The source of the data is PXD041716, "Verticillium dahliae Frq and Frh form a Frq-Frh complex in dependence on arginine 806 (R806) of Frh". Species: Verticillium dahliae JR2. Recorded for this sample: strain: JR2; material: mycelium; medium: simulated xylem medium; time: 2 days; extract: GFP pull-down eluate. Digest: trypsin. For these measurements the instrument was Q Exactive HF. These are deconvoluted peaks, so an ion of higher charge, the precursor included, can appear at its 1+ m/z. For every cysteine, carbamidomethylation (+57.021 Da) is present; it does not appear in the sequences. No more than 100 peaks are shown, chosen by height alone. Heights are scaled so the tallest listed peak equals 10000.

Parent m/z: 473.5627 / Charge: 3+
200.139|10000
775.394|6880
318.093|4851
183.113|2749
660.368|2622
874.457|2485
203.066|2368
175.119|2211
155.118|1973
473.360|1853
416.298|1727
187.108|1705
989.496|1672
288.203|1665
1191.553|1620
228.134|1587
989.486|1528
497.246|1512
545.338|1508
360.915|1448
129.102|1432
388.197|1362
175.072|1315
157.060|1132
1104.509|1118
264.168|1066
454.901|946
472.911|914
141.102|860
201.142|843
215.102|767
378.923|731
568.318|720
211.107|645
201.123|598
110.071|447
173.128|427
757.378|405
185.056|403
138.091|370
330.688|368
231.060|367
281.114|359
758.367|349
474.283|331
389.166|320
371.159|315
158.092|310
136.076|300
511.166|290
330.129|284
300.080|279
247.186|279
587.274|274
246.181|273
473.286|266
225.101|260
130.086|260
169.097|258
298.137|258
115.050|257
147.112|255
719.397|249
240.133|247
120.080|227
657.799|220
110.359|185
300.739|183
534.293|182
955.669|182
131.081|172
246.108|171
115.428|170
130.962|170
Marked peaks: y1 +R at 175.119, y2 +L at 288.203, y3 +K at 416.298, y4 +E at 545.338, y5 +D at 660.368, y5^2+ at 330.688, y6 +D at 775.394, y6^2+ at 388.197, y7 +V at 874.457, y8 +D at 989.486, y9 +D at 1104.509, y10 +S at 1191.553, b2 +NL at 228.134, y1-NH3 at 158.092, y4-H2O^2+ at 264.168, y6-H2O at 757.378, y6-NH3 at 758.367, y10-H2O^2+ at 587.274, b2-NH3 at 211.107, b3-NH3 at 298.137, a2 at 200.139, int LS-CO at 173.128, int SD-CO at 175.072, int LS-H2O at 183.113, int SD-H2O at 185.056, int DV-CO at 187.108, int LS at 201.123, int SD at 203.066, int DV at 215.102, int DD at 231.060, int SDD-H2O at 300.080, int SDD at 318.093, int DDV at 330.129, a2 iso1 at 201.142
Suggested sequence: NLSDDVDDEKLR 99%
Formula: C57H95N17O25
Monoisotopic mass: 1417.6685 Da
Error: -1.6 ppm
Stretches of unproven order: N1-L2